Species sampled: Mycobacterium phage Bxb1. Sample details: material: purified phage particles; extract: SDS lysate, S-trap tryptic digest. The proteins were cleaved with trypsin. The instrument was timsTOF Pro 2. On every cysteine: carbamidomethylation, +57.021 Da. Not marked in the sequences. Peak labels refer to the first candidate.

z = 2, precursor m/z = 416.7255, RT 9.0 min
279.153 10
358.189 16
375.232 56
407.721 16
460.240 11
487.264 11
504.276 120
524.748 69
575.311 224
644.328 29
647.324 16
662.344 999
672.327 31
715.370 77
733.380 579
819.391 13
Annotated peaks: 279.153 y5-H2O++; 358.189 y7-H2O++; 375.232 y3+; 407.721 p-H2O++; 504.276 y4+; 575.311 y5+; 644.328 y6-H2O+; 662.344 y6+; 715.370 y7-H2O+; 733.380 y7+
First choice: VASAETVR
ID confidence: highly likely, 90%
Formula: C34H61N11O13
Theoretical neutral mass: 831.4450 Da
Precursor mass error: -10.3 ppm
Backbone bonds with an ion: 5 of 7
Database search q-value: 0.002
Protein: Major capsid protein (14, Q9B0A7)
Location: 96-103
Organism: Mycobacterium phage